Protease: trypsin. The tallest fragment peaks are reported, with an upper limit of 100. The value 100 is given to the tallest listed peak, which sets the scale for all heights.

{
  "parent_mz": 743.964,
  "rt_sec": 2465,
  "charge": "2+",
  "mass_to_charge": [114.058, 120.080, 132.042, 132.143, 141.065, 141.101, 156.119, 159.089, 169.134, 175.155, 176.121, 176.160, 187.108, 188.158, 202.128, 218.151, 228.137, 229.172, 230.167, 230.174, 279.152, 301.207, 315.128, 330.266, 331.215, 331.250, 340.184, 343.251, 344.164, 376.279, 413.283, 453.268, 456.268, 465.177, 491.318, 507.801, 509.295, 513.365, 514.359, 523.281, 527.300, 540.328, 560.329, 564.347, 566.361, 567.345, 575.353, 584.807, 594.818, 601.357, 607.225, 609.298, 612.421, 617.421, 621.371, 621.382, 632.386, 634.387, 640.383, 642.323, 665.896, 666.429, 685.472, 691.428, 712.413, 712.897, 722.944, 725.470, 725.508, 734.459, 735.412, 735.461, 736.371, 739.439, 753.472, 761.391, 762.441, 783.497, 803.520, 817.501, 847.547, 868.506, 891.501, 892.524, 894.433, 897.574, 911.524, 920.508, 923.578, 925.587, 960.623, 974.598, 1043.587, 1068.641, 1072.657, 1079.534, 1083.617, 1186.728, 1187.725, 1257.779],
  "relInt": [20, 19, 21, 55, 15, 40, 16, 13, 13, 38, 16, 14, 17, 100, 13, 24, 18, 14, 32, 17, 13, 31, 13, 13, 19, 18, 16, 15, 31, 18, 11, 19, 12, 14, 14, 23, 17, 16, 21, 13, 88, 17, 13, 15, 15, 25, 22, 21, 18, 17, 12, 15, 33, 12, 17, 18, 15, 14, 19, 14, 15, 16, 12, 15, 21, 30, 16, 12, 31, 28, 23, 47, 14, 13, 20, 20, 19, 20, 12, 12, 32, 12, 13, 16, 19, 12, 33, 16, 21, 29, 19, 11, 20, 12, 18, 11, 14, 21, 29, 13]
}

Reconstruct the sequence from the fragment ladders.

The 2+ precursor ion, m/z 743.964, has neutral mass 1485.913 Da.

y ladder, read from the C-terminal end, beginning with water plus a proton (19.018):
y1 376.279: +357.261 = K(+229.16)
y3 564.347: +188.068 = possibly G + M, or S + T
y4 621.382: +57.035 = G
y5 734.459: +113.077 = L/I
y6 847.547: +113.088 = L/I
y7 960.623: +113.076 = L/I
y9 1186.728: +226.105 = possibly E + P
Step from the last y ion to MH+: 300.19 = A with the terminal +229.16

Starting from a proton (1.007), the b series reads from the N-terminus:
b1 301.207: +300.200 = A with the terminal +229.16
b3 527.300: +226.093 = possibly E + P
b4 640.383: +113.083 = L/I
b5 753.472: +113.089 = L/I
b7 923.578: +170.106 = possibly A + V, or G + L/I
From the last b ion up to MH+ less water: 545.33 = an open gap

Putting the steps together: [+229.1629]-A<226.093>LLLG<188.068>K[+229.1629]. This is not a full sequence. Read L as L or I.

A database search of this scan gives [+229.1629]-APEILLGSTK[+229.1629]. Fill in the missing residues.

226.093 = PE (calculated 226.095)
188.068 = ST (calculated 188.080)
The peptide's calculated mass is 1485.917 Da.

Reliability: confident
Assigned peaks: b1+ 301.207 | int PEI 340.184 | y1+ 376.279 | int PEIL 453.268 | b3-H2O+ 509.295 | b3+ 527.300 | y3+ 564.347 | y4+ 621.382 | b4+ 640.383 | y5+ 734.459 | precursor-NH3++ 735.461 | b5+ 753.472 | y6+ 847.547 | b7+ 923.578 | y7+ 960.623 | y8-NH3+ 1072.657 | y9+ 1186.728 | y9+ iso1 1187.725